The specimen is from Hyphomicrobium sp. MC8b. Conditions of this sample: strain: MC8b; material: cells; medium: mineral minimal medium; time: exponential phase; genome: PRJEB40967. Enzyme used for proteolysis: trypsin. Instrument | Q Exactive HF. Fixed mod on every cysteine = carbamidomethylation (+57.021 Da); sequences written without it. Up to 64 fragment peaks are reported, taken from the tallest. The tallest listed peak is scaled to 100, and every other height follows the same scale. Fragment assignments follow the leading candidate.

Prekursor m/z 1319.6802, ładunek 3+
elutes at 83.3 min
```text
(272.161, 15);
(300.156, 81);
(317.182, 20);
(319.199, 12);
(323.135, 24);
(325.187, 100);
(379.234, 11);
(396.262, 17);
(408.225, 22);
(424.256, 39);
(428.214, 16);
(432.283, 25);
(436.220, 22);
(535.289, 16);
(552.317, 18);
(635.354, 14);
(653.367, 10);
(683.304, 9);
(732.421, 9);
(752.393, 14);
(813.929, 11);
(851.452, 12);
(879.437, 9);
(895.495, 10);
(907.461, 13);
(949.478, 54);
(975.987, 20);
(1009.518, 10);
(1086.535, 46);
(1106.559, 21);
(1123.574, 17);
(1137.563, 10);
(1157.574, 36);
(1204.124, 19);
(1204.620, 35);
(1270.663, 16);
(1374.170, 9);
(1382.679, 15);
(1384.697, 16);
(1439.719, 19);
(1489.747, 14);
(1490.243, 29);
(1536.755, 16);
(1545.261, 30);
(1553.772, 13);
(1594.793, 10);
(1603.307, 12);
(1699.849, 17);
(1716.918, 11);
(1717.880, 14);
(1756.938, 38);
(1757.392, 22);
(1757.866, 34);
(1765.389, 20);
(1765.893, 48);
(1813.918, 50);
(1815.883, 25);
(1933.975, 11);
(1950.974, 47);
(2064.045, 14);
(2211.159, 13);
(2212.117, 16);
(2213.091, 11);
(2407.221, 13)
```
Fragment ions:
272.16: a3
300.16: b3
319.20: y3
325.19: int. PNL
424.26: int. PNLV
428.21: b4
432.28: y4
552.32: int. PNLVQ
732.42: y7
752.39: b7
851.45: b8
907.46: y18^2
949.48: y9
975.99: y19^2
1086.54: y10
1157.57: y11
1204.12: y23^2
1204.62: y23^2+i
1270.66: y12
1374.17: y26-NH3^2
1382.68: y26^2
1384.70: y13
1489.75: y28^2
1490.24: y28^2+i
1545.26: y29-NH3^2
1553.77: y29^2
1594.79: y30-NH3^2
1603.31: y30^2
1699.85: y16
1765.39: y33^2
1765.89: y33^2+i
1813.92: y18
1950.97: y19
2064.05: y20
2407.22: y23
Hits:
1) DALQPNLVQTLENNPVFIHGGPFANIAHGCNSVLATK [99%]
Elemental formula: C175H274N50O53S
Calculated monoisotopic mass: 3956.0003 Da
Precursor error: +4.7 ppm
Explained intensity: 66%
Bond coverage: 19 of 36
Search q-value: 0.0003
Neutral mass: 3956.019 Da
Order not fixed by the main ion series: D1-L3, P5-L7, T10-L11, E12-N14, P15-F17, P22-A24, G29-C30, N31-V33, A35-K37